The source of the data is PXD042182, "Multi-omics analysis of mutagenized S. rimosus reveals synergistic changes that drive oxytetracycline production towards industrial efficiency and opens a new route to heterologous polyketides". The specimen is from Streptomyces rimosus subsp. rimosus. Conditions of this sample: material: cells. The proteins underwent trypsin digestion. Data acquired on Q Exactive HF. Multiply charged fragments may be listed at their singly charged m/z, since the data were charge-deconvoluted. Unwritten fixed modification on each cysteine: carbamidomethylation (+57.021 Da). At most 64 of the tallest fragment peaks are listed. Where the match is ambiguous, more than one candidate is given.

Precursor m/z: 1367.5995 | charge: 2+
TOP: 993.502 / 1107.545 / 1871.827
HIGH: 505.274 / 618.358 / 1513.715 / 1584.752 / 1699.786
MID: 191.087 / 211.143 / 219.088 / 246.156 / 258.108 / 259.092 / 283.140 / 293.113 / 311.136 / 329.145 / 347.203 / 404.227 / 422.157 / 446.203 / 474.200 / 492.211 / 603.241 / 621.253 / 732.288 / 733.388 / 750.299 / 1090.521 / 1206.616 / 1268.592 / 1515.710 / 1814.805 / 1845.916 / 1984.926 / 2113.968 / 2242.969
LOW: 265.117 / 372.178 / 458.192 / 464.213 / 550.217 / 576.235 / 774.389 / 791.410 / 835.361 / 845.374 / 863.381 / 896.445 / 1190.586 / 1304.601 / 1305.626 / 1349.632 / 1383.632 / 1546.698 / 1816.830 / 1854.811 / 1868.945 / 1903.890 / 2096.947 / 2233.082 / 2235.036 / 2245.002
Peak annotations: 993.502 = y9; 1871.827 = y17; 1107.545 = y10; 618.358 = y6; 1513.715 = y13; 1584.752 = y14; 505.274 = y5; 1699.786 = y15; 1206.616 = y11; 404.227 = y4; 733.388 = y7; 1984.926 = y18; 293.113 = internal YE; 2113.968 = y19; 311.136 = b4-H2O; 422.157 = internal YEE; 474.200 = b5-H2O; 603.241 = b6-H2O; 1090.521 = y10-NH3; 347.203 = y3; 750.299 = b7; 329.145 = b4; 1814.805 = y16; 621.253 = b6; 732.288 = b7-H2O; 492.211 = b5; 246.156 = y2; 258.108 = b3; 259.092 = internal EE; 896.445 = y8; 265.117 = internal YE-CO; 1854.811 = y17-NH3; 863.381 = b8; 464.213 = a5; 372.178 = internal EEL; 845.374 = b8-H2O
Top candidate: EAGAYEELGDDAFCVNPYDITGTAR, probability 99%
Modifications: only the fixed ones
Molecular formula: C117H172N30O44S
Precursor error: -0.7 ppm
Intensity explained: 84%
Protein match: Trehalose-phosphate synthase (otsA, A0ABY3Z2D3)
Taxon: Streptomyces rimosus
Precursor neutral mass: 2733.184 Da